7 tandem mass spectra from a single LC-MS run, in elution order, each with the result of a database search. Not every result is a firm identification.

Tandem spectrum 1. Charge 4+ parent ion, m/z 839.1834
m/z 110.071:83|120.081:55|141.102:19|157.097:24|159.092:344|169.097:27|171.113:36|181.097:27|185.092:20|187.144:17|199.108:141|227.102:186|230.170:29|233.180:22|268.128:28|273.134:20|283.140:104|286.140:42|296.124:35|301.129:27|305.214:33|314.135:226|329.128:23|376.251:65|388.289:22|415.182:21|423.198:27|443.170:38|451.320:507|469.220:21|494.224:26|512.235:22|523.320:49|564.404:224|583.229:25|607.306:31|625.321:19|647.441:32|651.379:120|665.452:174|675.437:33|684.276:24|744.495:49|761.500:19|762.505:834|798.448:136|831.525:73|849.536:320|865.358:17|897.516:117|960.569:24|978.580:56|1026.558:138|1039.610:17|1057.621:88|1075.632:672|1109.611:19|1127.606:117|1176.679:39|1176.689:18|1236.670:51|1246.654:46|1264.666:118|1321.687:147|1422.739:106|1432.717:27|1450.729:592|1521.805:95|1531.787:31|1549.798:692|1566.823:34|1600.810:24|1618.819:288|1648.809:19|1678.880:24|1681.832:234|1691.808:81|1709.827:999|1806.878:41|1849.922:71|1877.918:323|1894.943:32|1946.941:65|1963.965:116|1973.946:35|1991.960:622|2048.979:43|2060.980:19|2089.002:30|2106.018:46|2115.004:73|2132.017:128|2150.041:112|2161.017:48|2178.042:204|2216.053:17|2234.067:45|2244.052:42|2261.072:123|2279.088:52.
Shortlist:
* [+304.2071]-AFQFVETHGEVC[+57.0215]PANWTPESPTIK[+304.2071] | 0.99
Mods: a TMTpro tag on the N-terminus, carbamidomethylation on C12 and a TMTpro tag on K24
Intensity explained: 89%
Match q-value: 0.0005
From protein: Thioredoxin-dependent peroxide reductase, mitochondrial (Prdx3, Q9Z0V6)
Precursor neutral mass: 3352.704 Da
Ion assignments:
- 451.320: y1
- 564.404: y2
- 665.452: y3
- 762.505: y4
- 849.536: y5
- 978.580: y6
- 1075.632: y7
- 1176.679: y8
- 376.251: b1
- 523.320: b2
- 651.379: b3
- 798.448: b4
- 897.516: b5
- 1026.558: b6
- 1127.606: b7
- 1264.666: b8
- 1321.687: b9
- 1450.729: b10
- 1549.798: b11
- 1709.827: b12
- 1806.878: b13
- 1877.918: b14
- 1991.960: b15
- 2178.042: b16
- 2279.088: b17
- 647.441: y3-H2O
- 744.495: y4-H2O
- 831.525: y5-H2O
- 960.569: y6-H2O
- 1057.621: y7-H2O
- 1246.654: b8-H2O
- 1432.717: b10-H2O
- 1531.787: b11-H2O
- 1691.808: b12-H2O
- 1973.946: b15-H2O
- 2161.017: b16-NH3
- 2261.072: b17-H2O
- 1236.670: a8
- 1422.739: a10
- 1521.805: a11
- 1681.832: a12
- 1849.922: a14
- 1963.965: a15
- 2150.041: a16
- 141.102: int(PA-CO)
- 157.097: int(SP-CO)
- 169.097: int(PA)
- 171.113: int(TP-CO)
- 181.097: int(TP-H2O)
- 185.092: int(SP)
- 199.108: int(TP)
- 227.102: int(PE)
- 268.128: int(GEV-H2O)
- 273.134: int(NW-CO)
- 283.140: int(PAN)
- 286.140: int(GEV)
- 296.124: int(PES-H2O)
- 301.129: int(NW)
- 314.135: int(PES)
- 329.128: int(C[+57.0215]PA)
- 415.182: int(TPES)
- 423.198: int(HGEV)
- 443.170: int(C[+57.0215]PAN)
- 469.220: int(PANW)
- 512.235: int(PESPT)
- 625.321: int(PESPTI)
- 110.071: imm H
- 120.081: imm F
- 159.092: imm W
- 305.214: tag ion

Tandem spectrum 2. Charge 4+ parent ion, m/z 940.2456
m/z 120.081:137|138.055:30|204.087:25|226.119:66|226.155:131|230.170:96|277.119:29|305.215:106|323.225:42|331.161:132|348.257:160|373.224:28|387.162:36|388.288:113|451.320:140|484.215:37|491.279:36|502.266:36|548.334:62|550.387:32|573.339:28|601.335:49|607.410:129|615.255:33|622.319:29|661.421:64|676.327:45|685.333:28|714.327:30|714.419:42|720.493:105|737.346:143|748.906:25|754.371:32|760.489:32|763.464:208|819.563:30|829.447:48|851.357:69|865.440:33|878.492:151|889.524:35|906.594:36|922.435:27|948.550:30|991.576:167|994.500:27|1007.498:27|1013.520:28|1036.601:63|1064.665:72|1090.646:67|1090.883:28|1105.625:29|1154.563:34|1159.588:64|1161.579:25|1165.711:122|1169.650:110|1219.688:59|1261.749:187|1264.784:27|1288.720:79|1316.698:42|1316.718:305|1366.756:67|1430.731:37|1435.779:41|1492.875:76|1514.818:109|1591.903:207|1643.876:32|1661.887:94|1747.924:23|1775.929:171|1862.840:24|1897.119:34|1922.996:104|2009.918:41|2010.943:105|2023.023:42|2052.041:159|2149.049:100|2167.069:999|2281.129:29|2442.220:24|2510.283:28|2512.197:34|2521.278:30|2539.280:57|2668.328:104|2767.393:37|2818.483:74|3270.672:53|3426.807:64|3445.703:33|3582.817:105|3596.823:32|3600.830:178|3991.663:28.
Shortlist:
* GEMDK[+304.2071]FPTFNFEDPK[+304.2071]FEVLDK[+304.2071]PQS | 0.90
Mods: a TMTpro tag on K5, a TMTpro tag on K15 and a TMTpro tag on K21
Intensity explained: 18%
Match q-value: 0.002
From protein: ATP synthase peripheral stalk subunit F6, mitochondrial (Atp5pf, P21571)
Precursor neutral mass: 3756.953 Da
Ion assignments:
- 331.161: y3
- 763.464: y4
- 878.492: y5
- 991.576: y6
- 1090.646: y7
- 1219.688: y8
- 1366.756: y9
- 865.440: b5
- 2539.280: b16
- 2668.328: b17
- 2767.393: b18
- 1316.698: y17-NH3++
- 994.500: b6-H2O
- 2521.278: b16-H2O
- 120.081: imm F
- 305.215: tag ion

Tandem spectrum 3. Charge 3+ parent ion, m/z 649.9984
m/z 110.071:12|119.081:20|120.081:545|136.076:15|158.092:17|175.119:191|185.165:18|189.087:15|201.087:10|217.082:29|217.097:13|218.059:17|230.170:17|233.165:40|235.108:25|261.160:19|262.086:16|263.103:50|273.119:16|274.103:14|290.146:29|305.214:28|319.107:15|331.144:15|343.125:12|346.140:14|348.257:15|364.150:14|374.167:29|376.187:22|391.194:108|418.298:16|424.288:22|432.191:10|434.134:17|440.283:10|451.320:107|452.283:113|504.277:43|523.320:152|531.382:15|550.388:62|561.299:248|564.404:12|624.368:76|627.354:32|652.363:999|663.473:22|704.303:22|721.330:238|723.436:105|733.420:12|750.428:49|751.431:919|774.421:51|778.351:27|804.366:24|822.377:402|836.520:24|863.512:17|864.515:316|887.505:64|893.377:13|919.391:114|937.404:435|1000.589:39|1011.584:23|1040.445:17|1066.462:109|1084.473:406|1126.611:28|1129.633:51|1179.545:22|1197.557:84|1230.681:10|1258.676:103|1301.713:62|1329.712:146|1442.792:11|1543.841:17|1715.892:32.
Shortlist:
* [+304.2071]-FAEVLFDTC[+57.0215]GITDR | 0.99
Mods: a TMTpro tag on the N-terminus and carbamidomethylation on C9
Intensity explained: 85%
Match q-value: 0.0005
From protein: Contactin-associated protein 1 (Cntnap1, P97846)
Precursor neutral mass: 1946.973 Da
Ion assignments:
- 175.119: y1
- 290.146: y2
- 391.194: y3
- 504.277: y4
- 561.299: y5
- 721.330: y6
- 822.377: y7
- 937.404: y8
- 1084.473: y9
- 1197.557: y10
- 452.283: b1
- 523.320: b2
- 652.363: b3
- 751.431: b4
- 864.515: b5
- 1011.584: b6
- 1126.611: b7
- 158.092: y1-NH3
- 273.119: y2-NH3
- 374.167: y3-NH3
- 704.303: y6-NH3
- 804.366: y7-H2O
- 919.391: y8-H2O
- 1066.462: y9-H2O
- 1179.545: y10-H2O
- 733.420: b4-H2O
- 424.288: a1
- 624.368: a3
- 723.436: a4
- 836.520: a5
- 189.087: int(DT-CO)
- 201.087: int(AE)
- 217.082: int(DT)
- 218.059: int(C[+57.0215]G)
- 233.165: int(LF-CO)
- 235.108: int(FD-CO)
- 261.160: int(LF)
- 262.086: int(TC[+57.0215])
- 263.103: int(FD)
- 319.107: int(TC[+57.0215]G)
- 331.144: int(C[+57.0215]GI)
- 346.140: int(FDT-H2O)
- 364.150: int(FDT)
- 376.187: int(LFD)
- 432.191: int(TC[+57.0215]GI)
- 434.134: int(DTC[+57.0215]G)
- 120.081: imm F
- 305.214: tag ion

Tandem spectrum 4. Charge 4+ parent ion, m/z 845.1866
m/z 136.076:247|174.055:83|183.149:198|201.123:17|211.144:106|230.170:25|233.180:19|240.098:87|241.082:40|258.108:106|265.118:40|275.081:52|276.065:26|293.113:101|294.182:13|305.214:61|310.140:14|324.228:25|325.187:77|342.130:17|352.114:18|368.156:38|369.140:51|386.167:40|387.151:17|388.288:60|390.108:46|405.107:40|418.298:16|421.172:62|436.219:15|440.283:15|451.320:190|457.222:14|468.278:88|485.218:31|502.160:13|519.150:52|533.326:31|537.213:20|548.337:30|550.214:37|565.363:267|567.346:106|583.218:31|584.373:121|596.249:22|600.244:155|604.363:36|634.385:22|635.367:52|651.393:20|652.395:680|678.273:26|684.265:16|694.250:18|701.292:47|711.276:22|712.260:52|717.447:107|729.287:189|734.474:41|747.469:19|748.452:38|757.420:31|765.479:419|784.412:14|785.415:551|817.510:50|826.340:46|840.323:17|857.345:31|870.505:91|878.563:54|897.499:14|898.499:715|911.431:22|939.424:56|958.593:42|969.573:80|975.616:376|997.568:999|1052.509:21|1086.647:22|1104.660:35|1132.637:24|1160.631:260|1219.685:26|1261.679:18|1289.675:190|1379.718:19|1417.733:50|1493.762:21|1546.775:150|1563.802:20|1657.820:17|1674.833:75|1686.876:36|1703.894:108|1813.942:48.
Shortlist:
* [+304.2071]-YVW[+31.9898]LVYEQEQPLNC[+57.0215]DEPILSNK[+304.2071] | 0.90
Mods: a TMTpro tag on the N-terminus, dioxidation on W3, carbamidomethylation on C14 and a TMTpro tag on K22
Intensity explained: 87%
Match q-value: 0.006
From protein: Phosphatidylethanolamine-binding protein 1 (Pebp1, P31044)
Precursor neutral mass: 3376.717 Da
Ion assignments:
- 451.320: y1
- 565.363: y2
- 652.395: y3
- 765.479: y4
- 878.563: y5
- 975.616: y6
- 1104.660: y7
- 1219.685: y8
- 1379.718: y9
- 1493.762: y10
- 1703.894: y12
- 468.278: b1
- 567.346: b2
- 785.415: b3
- 898.499: b4
- 997.568: b5
- 1160.631: b6
- 1289.675: b7
- 1417.733: b8
- 1546.775: b9
- 1674.833: b10
- 548.337: y2-NH3
- 634.385: y3-H2O
- 635.367: y3-NH3
- 747.469: y4-H2O
- 748.452: y4-NH3
- 958.593: y6-NH3
- 1086.647: y7-H2O
- 1686.876: y12-NH3
- 1813.942: y13-H2O
- 1657.820: b10-NH3
- 440.283: a1
- 757.420: a3
- 870.505: a4
- 969.573: a5
- 1132.637: a6
- 1261.679: a7
- 183.149: int(PL-CO)
- 201.123: int(LS)
- 211.144: int(PL)
- 240.098: int(EQ-H2O)
- 258.108: int(EQ)
- 265.118: int(YE-CO)
- 275.081: int(NC[+57.0215])
- 276.065: int(C[+57.0215]D)
- 293.113: int(YE)
- 324.228: int(PIL)
- 325.187: int(PLN)
- 342.130: int(DEP)
- 368.156: int(QEQ-H2O)
- 369.140: int(EQE-H2O)
- 386.167: int(QEQ)
- 387.151: int(EQE)
- 390.108: int(NC[+57.0215]D)
- 405.107: int(C[+57.0215]DE)
- 421.172: int(YEQ)
- 485.218: int(PLNC[+57.0215])
- 502.160: int(C[+57.0215]DEP)
- 519.150: int(NC[+57.0215]DE)
- 550.214: int(YEQE)
- 600.244: int(PLNC[+57.0215]D)
- 729.287: int(PLNC[+57.0215]DE)
- 136.076: imm Y
- 305.214: tag ion

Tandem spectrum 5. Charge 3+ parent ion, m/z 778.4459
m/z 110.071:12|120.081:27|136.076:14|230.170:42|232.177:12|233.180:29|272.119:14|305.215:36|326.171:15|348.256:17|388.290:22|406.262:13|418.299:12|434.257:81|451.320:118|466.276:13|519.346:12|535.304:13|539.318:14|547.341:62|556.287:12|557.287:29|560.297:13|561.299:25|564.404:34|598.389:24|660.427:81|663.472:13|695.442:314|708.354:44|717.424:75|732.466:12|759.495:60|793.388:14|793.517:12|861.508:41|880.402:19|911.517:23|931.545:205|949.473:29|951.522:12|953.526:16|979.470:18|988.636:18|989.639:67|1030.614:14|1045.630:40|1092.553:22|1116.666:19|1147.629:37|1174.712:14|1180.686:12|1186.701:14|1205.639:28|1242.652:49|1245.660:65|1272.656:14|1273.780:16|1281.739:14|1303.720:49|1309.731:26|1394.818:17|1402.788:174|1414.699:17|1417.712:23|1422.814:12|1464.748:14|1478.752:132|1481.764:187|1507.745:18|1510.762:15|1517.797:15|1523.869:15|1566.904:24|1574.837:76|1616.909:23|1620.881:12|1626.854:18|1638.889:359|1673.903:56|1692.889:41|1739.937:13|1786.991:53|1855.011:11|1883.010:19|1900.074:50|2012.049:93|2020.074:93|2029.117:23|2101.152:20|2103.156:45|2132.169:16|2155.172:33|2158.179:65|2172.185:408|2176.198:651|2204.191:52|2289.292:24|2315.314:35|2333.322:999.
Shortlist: no peptide assigned
Precursor neutral mass: 2332.316 Da

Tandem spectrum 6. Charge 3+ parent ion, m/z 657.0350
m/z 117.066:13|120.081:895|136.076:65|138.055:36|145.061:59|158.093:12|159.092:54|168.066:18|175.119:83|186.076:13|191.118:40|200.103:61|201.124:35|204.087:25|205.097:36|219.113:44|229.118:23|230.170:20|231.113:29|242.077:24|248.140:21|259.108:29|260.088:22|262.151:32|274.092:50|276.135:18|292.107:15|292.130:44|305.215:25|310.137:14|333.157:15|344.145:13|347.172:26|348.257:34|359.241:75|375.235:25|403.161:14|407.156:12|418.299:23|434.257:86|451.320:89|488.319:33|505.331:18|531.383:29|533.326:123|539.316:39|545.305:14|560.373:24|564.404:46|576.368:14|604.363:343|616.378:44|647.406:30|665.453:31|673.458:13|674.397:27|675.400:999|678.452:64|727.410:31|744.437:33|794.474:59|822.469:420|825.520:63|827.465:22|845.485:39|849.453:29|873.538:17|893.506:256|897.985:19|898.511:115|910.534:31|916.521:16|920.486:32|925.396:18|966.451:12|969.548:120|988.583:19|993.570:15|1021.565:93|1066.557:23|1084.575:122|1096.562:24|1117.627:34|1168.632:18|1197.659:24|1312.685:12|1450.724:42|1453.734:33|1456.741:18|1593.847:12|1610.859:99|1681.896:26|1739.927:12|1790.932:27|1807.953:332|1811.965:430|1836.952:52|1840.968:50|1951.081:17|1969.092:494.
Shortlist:
* [+304.2071]-AALLAELSSLEADALR with a sodium ion in place of a proton (+21.982 Da); the site is not settled | 0.35
Precursor neutral mass: 1968.083 Da
Ion assignments:
- 175.119: y1
- 359.241: y3
- 545.305: y5
- 1096.562: y10
- 1593.847: y15
- 560.373: b3
- 673.458: b4
- 873.538: b6
- 1610.859: b13
- 1681.896: b14
- 158.093: y1-NH3
- 966.451: y9-NH3
- 348.257: a1
- 1969.092: precursor
- 305.215: tag ion

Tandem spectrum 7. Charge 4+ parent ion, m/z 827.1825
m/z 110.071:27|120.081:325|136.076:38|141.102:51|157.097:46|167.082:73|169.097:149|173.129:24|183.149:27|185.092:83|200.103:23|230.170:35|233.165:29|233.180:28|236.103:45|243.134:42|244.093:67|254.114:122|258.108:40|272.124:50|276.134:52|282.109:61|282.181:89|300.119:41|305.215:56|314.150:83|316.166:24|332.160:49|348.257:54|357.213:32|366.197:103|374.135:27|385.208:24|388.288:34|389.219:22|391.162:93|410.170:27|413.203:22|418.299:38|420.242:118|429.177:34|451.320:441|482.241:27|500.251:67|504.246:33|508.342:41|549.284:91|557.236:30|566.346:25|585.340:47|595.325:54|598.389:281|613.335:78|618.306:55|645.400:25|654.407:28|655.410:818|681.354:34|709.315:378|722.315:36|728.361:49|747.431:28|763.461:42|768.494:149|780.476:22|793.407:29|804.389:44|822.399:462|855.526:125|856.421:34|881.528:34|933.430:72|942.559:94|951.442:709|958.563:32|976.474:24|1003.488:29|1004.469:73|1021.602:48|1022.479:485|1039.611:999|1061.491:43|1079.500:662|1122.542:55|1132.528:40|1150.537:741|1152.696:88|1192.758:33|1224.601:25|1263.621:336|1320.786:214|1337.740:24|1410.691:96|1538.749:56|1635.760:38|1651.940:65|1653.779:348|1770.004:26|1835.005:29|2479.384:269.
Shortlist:
* [+304.2071]-N[+0.9840]EC[+57.0215]LEAGALFQDPSFPALPSSLGFK[+304.2071] via the M+1 peak | 0.90
Mods: a TMTpro tag on the N-terminus, deamidation on N1, carbamidomethylation on C3 and a TMTpro tag on K25
Intensity explained: 85%
From protein: Calpain-2 catalytic subunit (Capn2, Q07009)
Precursor neutral mass: 3304.701 Da (M+1 peak)
Ion assignments:
- 451.320: y1
- 598.389: y2
- 655.410: y3
- 768.494: y4
- 855.526: y5
- 942.559: y6
- 1039.611: y7
- 1152.696: y8
- 1320.786: y10
- 1651.940: y13
- 420.242: b1
- 549.284: b2
- 709.315: b3
- 822.399: b4
- 951.442: b5
- 1022.479: b6
- 1079.500: b7
- 1150.537: b8
- 1263.621: b9
- 1410.691: b10
- 1538.749: b11
- 1653.779: b12
- 1021.602: y7-H2O
- 804.389: b4-H2O
- 933.430: b5-H2O
- 1004.469: b6-H2O
- 1061.491: b7-H2O
- 1132.528: b8-H2O
- 1635.760: b12-H2O
- 1122.542: a8
- 141.102: int(PA-CO)
- 157.097: int(PS-CO)
- 167.082: int(PS-H2O)
- 169.097: int(PA)
- 185.092: int(PS)
- 200.103: int(AGA)
- 243.134: int(LE)
- 244.093: int(QD)
- 254.114: int(PSS-H2O)
- 258.108: int(EAG)
- 272.124: int(PSS)
- 276.134: int(FQ)
- 282.109: int(DPS-H2O)
- 282.181: int(PAL)
- 300.119: int(DPS)
- 314.150: int(PSF-H2O)
- 316.166: int(FPA)
- 332.160: int(PSF)
- 385.208: int(LPSS)
- 389.219: int(LFQ)
- 391.162: int(FQD)
- 500.251: int(PSFPA)
- 504.246: int(LFQD)
- 613.335: int(PSFPAL)
- 120.081: imm F
- 305.215: tag ion

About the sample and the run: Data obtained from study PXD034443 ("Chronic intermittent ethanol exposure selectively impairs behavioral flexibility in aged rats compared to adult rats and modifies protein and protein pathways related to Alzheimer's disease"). Source organism: Rattus norvegicus. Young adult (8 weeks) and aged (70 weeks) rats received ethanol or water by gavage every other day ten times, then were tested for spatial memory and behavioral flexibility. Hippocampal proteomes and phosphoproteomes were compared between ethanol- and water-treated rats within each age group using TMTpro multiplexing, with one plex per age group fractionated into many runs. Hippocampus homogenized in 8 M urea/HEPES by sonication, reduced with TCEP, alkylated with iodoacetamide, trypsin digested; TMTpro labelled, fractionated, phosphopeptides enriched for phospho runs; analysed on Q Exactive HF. Sample conditions: material: hippocampus; time: aged (70 weeks old at start); tmt mix: ethanol gavage and water gavage rats; fraction: 4. The protein sample was treated with trypsin for digestion. Mass spectrometer: Q Exactive HF.